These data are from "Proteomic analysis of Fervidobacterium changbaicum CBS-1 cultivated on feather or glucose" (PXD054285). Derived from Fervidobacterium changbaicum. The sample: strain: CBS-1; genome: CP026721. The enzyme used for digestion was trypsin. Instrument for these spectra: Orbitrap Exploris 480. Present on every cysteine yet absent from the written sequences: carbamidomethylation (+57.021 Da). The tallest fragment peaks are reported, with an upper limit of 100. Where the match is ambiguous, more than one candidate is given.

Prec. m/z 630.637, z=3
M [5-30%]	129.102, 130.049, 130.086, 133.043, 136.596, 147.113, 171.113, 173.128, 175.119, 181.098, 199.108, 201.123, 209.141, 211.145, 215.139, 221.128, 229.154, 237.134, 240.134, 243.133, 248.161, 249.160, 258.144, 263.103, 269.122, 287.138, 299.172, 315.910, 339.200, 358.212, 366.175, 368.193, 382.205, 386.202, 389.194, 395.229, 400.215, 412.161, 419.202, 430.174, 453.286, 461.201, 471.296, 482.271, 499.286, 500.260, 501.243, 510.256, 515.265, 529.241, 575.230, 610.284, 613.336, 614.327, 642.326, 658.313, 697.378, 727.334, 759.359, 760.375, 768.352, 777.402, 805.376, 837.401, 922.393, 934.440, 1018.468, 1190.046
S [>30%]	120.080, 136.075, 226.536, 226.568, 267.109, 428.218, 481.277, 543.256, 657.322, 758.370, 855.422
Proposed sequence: IYEHVYETPTFDFTK
Chance of being right: 0.99
Runners-up: -
Chemical formula: C90H124N18O27
Intensity explained: 46%
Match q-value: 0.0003
From protein: ATP synthase gamma chain (atpG, A0AAE5XDN5)
Taxon: Fervidobacterium changbaicum
Neutral mass: 1888.889 Da
Order not fixed by the main ion series: I1-H4
Fragment assignments:
* 120.080 = Imm-F
* 129.102 = y1-H2O+
* 130.086 = y1-NH3+
* 136.075 = Imm-Y
* 147.113 = y1+
* 248.161 = y2+
* 249.160 = a2+
* 366.175 = int EHV
* 395.229 = y3+
* 412.161 = int YEH-H2O
* 428.218 = y7++
* 430.174 = int YEH
* 461.201 = int PTFD
* 510.256 = y4+
* 529.241 = int YEHV
* 543.256 = b4+
* 614.327 = a5+
* 642.326 = b5+
* 657.322 = y5+
* 758.370 = y6+
* 805.376 = b6+
* 837.401 = y7-H2O+
* 855.422 = y7+
* 934.440 = b7+